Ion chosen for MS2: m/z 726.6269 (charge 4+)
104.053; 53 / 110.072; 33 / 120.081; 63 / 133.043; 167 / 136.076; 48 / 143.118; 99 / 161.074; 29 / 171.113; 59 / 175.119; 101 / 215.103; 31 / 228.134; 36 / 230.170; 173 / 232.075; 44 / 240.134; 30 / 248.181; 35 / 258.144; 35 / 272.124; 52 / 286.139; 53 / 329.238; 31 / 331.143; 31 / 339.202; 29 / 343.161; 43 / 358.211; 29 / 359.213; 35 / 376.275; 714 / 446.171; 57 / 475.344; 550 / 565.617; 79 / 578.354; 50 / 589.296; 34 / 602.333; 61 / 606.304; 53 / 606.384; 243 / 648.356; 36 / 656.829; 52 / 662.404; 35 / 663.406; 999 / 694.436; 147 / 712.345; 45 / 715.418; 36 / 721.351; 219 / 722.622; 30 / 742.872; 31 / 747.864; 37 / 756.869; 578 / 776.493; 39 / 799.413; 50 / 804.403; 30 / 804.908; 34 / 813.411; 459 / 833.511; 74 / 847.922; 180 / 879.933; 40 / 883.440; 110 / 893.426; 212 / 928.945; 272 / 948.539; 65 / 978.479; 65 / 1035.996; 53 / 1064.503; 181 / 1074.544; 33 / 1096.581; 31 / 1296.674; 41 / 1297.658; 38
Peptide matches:
#1 (tmt)-ATEAIQC(cam)AHTEAIC(cam)AVN(deam)GIGMVK(tmt) | 99%
Modified residues: a TMT 6/10/11-plex tag on the N-terminus, carbamidomethylation on C7, carbamidomethylation on C14, deamidation on N17 and a TMT 6/10/11-plex tag on K23; Precursor mass error: +1.0 ppm; Explained intensity: 81%; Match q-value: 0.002; Organism: Oceanidesulfovibrio marinus
Assigned peaks: 104.05 immonium M | 110.07 immonium H | 133.04 immonium C(cam) | 143.12 AV-CO internal | 171.11 AV internal | 215.10 VN(deam) internal | 228.13 GIG internal | 230.17 cleaved tag | 232.08 C(cam)A internal | 272.12 VN(deam)G internal | 286.14 AVN(deam) internal | 331.14 C(cam)AV internal | 343.16 AVN(deam)G internal | 376.28 y1 | 446.17 C(cam)AVN(deam) internal | 475.34 y2 | 602.33 b4 | 606.30 b9++ | 606.38 y3 | 656.83 b10++ | 663.41 y4 | 712.35 b11-H2O++ | 715.42 b5 | 721.35 b11++ | 747.86 b12-H2O++ | 756.87 b12++ | 776.49 y5 | 804.40 b13-H2O++ | 804.91 b13-H2O++ iso1 | 813.41 b13++ | 833.51 y6 | 893.43 b14++ | 928.95 b15++ | 948.54 y7 | 978.48 b16++ | 1036.00 b17++ | 1064.50 b18++ | 1074.54 b8

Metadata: Material from Oceanidesulfovibrio marinus was analysed. Conditions of this sample: run type: fraction series; strain: CS1; material: cells. The digestion used trypsin. The mass spectrometer used was Q Exactive Plus, with HCD as the fragmentation method.